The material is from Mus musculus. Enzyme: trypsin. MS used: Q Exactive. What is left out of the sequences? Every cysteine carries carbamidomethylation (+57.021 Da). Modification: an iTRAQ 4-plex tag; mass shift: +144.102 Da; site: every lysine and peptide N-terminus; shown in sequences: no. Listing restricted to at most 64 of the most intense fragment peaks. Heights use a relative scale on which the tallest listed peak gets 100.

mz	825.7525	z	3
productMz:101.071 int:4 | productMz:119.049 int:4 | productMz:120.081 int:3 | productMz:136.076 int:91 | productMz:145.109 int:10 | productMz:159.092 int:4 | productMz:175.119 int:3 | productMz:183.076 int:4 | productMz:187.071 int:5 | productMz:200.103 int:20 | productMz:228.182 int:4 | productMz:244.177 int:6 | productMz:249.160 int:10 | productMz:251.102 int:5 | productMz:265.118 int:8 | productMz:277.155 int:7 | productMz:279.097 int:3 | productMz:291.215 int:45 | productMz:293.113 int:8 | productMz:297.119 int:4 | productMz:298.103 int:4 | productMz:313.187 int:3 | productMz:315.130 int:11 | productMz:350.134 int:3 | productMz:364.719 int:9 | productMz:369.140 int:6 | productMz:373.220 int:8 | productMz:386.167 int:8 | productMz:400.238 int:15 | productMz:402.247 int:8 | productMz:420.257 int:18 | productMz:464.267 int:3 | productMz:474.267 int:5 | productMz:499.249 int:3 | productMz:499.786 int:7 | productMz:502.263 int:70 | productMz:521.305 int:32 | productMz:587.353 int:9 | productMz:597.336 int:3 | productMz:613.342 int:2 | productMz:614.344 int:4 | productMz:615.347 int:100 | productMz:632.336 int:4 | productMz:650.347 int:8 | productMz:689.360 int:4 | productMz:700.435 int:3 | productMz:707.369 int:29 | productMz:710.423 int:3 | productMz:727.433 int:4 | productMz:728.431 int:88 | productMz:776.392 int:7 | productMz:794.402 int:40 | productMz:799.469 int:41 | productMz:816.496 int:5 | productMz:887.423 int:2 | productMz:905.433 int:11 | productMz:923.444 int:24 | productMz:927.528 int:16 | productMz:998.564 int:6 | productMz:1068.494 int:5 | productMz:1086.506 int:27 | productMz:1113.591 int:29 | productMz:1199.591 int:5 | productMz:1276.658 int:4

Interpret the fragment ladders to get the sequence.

The precursor at m/z 825.7525, charge 3+, has a neutral mass of 2474.236 Da.

Reading from the C-terminal end, the y series starts at water plus a proton (19.018):
y1 291.215: +272.197 = K(+144.10)
y2 420.257: +129.042 = E
y3 521.305: +101.048 = T
y4 650.347: +129.042 = E
y5 707.369: +57.022 = G
y6 794.402: +87.033 = S
y7 923.444: +129.042 = E
y8 1086.506: +163.062 = Y
y9 1199.591: +113.085 = L/I
From the last y ion up to MH+: 1275.65 = a gap (residues unknown)

b ladder from the N-terminus, baseline proton = 1.007:
b1 244.177: +243.170 = V with the terminal +144.10
b2 373.220: +129.043 = E
b3 502.263: +129.043 = E
b4 615.347: +113.084 = L/I
b5 728.431: +113.084 = L/I
b6 799.469: +71.038 = A
b7 927.528: +128.059 = Q
b8 998.564: +71.036 = A
b9 1113.591: +115.027 = D
b10 1276.658: +163.067 = Y

Spectrum assigned to VEEILAQADYLYESGETEK (calc. 2474.231 Da). These steps cannot tell L from I.

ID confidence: high
Fragment annotation:
y1 291.215
y2 420.257
y3 521.305
y4 650.347
y5 707.369
y6 794.402
y7 923.444
y8 1086.506
y9 1199.591
b1 244.177
b2 373.220
b3 502.263
b4 615.347
b5 728.431
b6 799.469
b7 927.528
b8 998.564
b9 1113.591
b10 1276.658
y2-H2O 402.247
y4-H2O 632.336
y5-H2O 689.360
y6-H2O 776.392
y7-H2O 905.433
y8-H2O 1068.494
b4-H2O 597.336
b5-H2O 710.423
a3 474.267
a4 587.353
a5 700.435
internal AD 187.071
internal AQ 200.103
internal YL-CO 249.160
internal DY-CO 251.102
internal YE-CO 265.118
internal YL 277.155
internal DY 279.097
internal YE 293.113
internal LAQ 313.187
internal QAD 315.130
internal ADY 350.134
internal AQAD 386.167
Q immonium 101.071
Y immonium 136.076
whole tag 145.109